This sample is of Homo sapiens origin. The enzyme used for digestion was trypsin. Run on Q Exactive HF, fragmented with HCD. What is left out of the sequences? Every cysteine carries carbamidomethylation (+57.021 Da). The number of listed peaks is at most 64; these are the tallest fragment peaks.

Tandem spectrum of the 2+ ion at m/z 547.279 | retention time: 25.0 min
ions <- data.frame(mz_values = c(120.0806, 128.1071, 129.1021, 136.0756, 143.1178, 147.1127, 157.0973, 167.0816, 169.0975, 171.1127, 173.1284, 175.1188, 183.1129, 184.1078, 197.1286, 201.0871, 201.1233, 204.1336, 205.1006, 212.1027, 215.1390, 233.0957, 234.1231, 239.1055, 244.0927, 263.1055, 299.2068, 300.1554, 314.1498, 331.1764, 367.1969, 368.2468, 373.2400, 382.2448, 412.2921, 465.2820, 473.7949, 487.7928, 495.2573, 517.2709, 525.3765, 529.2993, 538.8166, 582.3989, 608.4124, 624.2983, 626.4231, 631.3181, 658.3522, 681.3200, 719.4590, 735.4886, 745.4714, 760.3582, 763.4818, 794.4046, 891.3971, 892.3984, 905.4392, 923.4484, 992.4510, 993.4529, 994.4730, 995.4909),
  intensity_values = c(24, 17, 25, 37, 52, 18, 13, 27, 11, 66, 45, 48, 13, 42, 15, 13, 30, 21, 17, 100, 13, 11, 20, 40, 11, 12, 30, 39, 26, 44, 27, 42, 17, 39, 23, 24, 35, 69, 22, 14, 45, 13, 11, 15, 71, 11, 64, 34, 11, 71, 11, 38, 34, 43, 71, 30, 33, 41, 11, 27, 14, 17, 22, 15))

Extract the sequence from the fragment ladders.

From precursor m/z 547.279 and charge 2+, the neutral mass comes to 1092.543 Da.

Starting from water plus a proton (19.018), the y series reads from the C-terminus:
y1 147.1127: +128.0949 = K
y2 204.1336: +57.0209 = G
y3 367.1969: +163.0633 = Y
y(n) 495.2573: +128.0604 = perhaps Q, or A + G (order unknown)
y(n) 624.2983: +129.0410 = E
y(n) 681.3200: +57.0217 = G
y(n) 794.4046: +113.0846 = L/I
y(n) 923.4484: +129.0438 = E
From the final y ion to the full peptide (MH+): 170.10 = perhaps A + V, or G + L/I (order unknown)

b ladder, read from the N-terminal end, beginning with a proton (1.007):
b2 171.1127: +170.1054 = perhaps A + V, or G + L/I (order unknown)
b3 300.1554: +129.0427 = E

Sequence with mass gaps: (170.1054 Da)ELGE(128.0604 Da)YGK. I and L are not distinguished.

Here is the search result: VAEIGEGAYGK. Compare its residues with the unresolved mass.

- VA: calculated 170.106, observed 170.1054
- GA: calculated 128.059, observed 128.0604
Total: 1092.545 Da calculated, 1092.543 Da from the precursor.

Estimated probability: 0.99
Fragment assignments:
| m/z | ion |
|---|---|
| 129.10 | y1-H2O |
| 136.08 | Y immonium |
| 143.12 | a2 |
| 147.11 | y1 |
| 171.11 | b2 |
| 204.13 | y2 |
| 244.09 | int GEG |
| 300.16 | b3 |
| 367.20 | y3 |
| 495.26 | y5 |
| 624.30 | y6 |
| 681.32 | y7 |
| 794.40 | y8 |
| 905.44 | y9-H2O |
| 923.45 | y9 |